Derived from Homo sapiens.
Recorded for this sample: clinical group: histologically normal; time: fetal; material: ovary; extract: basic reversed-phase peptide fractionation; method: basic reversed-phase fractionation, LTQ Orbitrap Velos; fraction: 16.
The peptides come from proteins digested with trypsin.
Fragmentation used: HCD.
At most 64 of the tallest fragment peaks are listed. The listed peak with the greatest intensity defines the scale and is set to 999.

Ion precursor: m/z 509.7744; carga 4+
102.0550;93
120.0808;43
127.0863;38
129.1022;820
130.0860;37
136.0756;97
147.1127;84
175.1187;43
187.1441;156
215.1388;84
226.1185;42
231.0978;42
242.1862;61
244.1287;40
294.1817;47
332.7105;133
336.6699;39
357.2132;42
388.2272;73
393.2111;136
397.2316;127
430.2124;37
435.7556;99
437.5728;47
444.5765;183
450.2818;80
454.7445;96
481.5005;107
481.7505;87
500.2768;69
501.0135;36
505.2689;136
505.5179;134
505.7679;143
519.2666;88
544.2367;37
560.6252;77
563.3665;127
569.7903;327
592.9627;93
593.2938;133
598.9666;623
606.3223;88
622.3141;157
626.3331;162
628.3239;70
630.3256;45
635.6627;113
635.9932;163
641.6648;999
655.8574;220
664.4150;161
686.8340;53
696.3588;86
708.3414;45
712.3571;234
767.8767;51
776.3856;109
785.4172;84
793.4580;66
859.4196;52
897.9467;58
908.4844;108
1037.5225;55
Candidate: IKDKQGDITEDETIRFK
Confidence in the match: 99%
Molecular formula: C88H146N24O31
Calculated monoisotopic mass: 2035.0586 Da
Explained intensity: 78%
Cleavages seen: 15 of 16
Taxon: Homo sapiens
Neutral mass: 2035.068 Da
Order not fixed by the main ion series: G6-D7
Assignments: 147.1127 y1, 294.1817 y2, 450.2818 y3, 563.3665 y4, 664.4150 y5, 332.7105 y5^2, 793.4580 y6, 397.2316 y6^2, 908.4844 y7, 454.7445 y7^2, 1037.5225 y8, 519.2666 y8^2, 569.7903 y9^2, 626.3331 y10^2, 712.3571 y12^2, 776.3856 y13^2, 560.6252 y14^3, 897.9467 y15^2, 598.9666 y15^3, 641.6648 y16^3, 481.5005 y16^4, 242.1862 b2, 357.2132 b3, 785.4172 b7, 393.2111 b7^2, 500.2768 b9^2, 622.3141 b11^2, 686.8340 b12^2, 129.1022 y1-18, 130.0860 y1-17, 388.2272 y6-18^2, 767.8767 y13-17^2, 505.2689 p-18^4, 505.5179 p-17^4, 187.1441 IT-28 internal, 215.1388 IT internal, 231.0978 TE internal, 244.1287 KD internal, 102.0550 imm E, 120.0808 imm F, 481.7505 y16^4 13C, 505.7679 p-17^4 13C